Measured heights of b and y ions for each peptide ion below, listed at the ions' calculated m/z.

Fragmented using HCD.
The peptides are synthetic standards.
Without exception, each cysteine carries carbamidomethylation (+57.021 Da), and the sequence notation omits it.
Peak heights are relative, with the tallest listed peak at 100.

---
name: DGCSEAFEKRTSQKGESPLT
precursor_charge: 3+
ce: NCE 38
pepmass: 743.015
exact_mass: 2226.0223
moz: [120.066,173.056,233.150,330.202,333.086,417.234,420.118,549.161,620.198,666.367,730.889,731.393,804.423,812.873,839.942,904.463,905.905,947.979,949.421]
height: [54,79,22,67,100,18,8,5,6,20,16,22,10,5,16,6,7,15,17]
label: ["y1","b2","y2","y3","b3","y4","b4","b5","b6","y12^2","y13^2","y7","y14^2","b14^2","y15^2","y16^2","b16^2","y17^2","b17^2"]

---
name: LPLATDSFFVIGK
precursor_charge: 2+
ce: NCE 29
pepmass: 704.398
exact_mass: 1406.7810
moz: [147.113,204.134,211.144,317.218,324.228,395.265,416.287,496.313,563.355,647.856,698.372,797.456,845.440,912.483,992.509,1013.530,1084.567,1091.577,1197.651,1294.704]
height: [20,44,79,24,30,18,6,7,5,100,10,17,6,19,11,40,47,12,27,6]
label: ["y1","y2","b2","y3","b3","b4","y4","b5","y5","y12^2","b7","y7","b8","y8","b9","y9","y10","b10","y11","y12"]

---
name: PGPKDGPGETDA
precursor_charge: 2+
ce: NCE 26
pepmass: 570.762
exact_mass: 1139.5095
moz: [155.081,205.082,306.130,418.201,468.725,493.725,495.256,522.236,526.238,589.246,646.268,706.352,835.394,936.442,986.443,1043.464]
height: [16,22,24,20,33,20,17,9,100,9,18,9,46,20,12,20]
label: ["b2","y2","y3","b9^2","b10^2","y10^2","b5","y11^2","b11^2","y6","y7","b8","b9","b10","y10","y11"]

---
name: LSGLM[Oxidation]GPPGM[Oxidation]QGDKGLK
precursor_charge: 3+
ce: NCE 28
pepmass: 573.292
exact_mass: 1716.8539
moz: [147.113,201.123,258.145,260.197,371.229,373.214,445.313,518.264,523.769,572.295,575.286,600.806,674.323,730.865,759.376,786.381,802.892,1046.530]
height: [19,29,20,4,11,6,9,11,9,50,8,100,84,17,52,9,52,9]
label: ["y1","b2","b3","y2","b4","y7^2","y4","b5","y10^2","y11^2","b6","y12^2","y13^2","y14^2","y15^2","b16^2","y16^2","y10"]

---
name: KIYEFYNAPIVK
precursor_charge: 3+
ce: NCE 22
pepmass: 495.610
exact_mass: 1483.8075
moz: [147.113,228.663,242.186,246.181,264.181,267.650,321.203,341.184,359.265,402.734,405.250,422.716,456.318,476.269,479.737,515.256,527.355,534.292,540.790,563.782,620.324,622.322,641.398,669.858,681.361,804.461,844.424,951.530,958.467,1029.504,1239.641]
height: [11,12,2,8,4,1,7,2,3,14,5,3,59,2,8,10,40,35,1,2,1,1,98,1,100,14,16,1,10,4,1]
label: ["y1","y4^2","b2","y2","y5^2","b4^2","y6^2","b5^2","y3","y7^2","b3","b6^2","y4","y8^2","b7^2","b8^2","y5","b4","y9^2","b9^2","b10^2","y10^2","y6","b11^2","b5","y7","b6","y8","b7","b8","b10"]

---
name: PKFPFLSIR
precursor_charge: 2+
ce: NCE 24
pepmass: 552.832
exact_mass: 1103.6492
moz: [175.119,226.155,366.724,373.223,375.235,440.258,488.319,504.305,635.388,730.429,732.440,879.509,1007.604]
height: [3,59,1,56,3,9,1,14,2,1,100,90,4]
label: ["y1","b2","y6^2","b3","y3","y7^2","y4","y8^2","y5","b6","y6","y7","y8"]

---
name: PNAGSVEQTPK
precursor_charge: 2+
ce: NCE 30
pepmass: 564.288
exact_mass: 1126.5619
moz: [147.113,212.103,244.166,283.140,340.162,345.213,423.222,427.194,458.740,473.272,515.762,526.262,602.314,655.305,701.383,783.363,788.415,845.436,884.411,916.473,1030.516]
height: [15,100,60,41,10,15,2,6,2,11,4,6,33,7,24,3,29,67,9,83,61]
label: ["y1","b2","y2","b3","b4","y3","y8^2","b5","y9^2","y4","y10^2","b6","y5","b7","y6","b8","y7","y8","b9","y9","y10"]

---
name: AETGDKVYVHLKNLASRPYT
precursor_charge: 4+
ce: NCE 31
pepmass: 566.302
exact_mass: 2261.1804
moz: [120.066,201.087,302.135,312.161,359.156,380.182,404.222,433.910,466.933,474.183,485.925,521.288,523.619,525.291,536.283,547.298,550.772,581.833,597.009,602.278,623.315,628.343,635.351,650.362,654.358,688.041,694.352,699.896,701.346,715.048,728.383,731.055,781.428,784.925,807.436,830.962,864.410,895.010,921.479,963.478,1049.574,1162.658]
height: [31,55,5,1,1,4,1,8,2,1,2,2,4,10,5,5,7,10,6,2,69,8,5,21,20,100,38,11,5,10,5,12,15,3,8,9,4,2,16,3,7,1]
label: ["y1","b2","b3","y5^2","b4","y3","y7^2","y11^3","y12^3","b5","b13^3","y13^3","b14^3","y9^2","y4","b15^3","b10^2","y10^2","y15^3","b6","y5","b17^3","y16^3","y11^2","y17^3","y18^3","y6","y12^2","b7","b19^3","b13^2","y19^3","y13^2","b14^2","y7","y14^2","b8","y15^2","y8","b9","y9","y10"]

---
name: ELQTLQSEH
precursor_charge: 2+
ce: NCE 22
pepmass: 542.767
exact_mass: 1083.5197
moz: [156.077,243.134,285.119,307.151,357.674,371.193,372.151,421.704,472.240,478.246,500.210,585.324,613.294,713.383,714.342,800.415,842.400,929.457,955.484]
height: [10,22,5,1,1,18,59,50,8,8,82,7,53,3,100,1,38,1,1]
label: ["y1","b2","y2","y5^2","y6^2","b3","y3","y7^2","b4","y8^2","y4","b5","y5","b6","y6","b7","y7","b8","y8"]

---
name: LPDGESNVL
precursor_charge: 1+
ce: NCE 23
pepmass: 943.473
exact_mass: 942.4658
moz: [512.235,599.267,618.309,713.310,733.336,812.378,830.389]
height: [17,9,3,17,3,100,16]
label: ["b5","b6","y6","b7","y7","b8","y8"]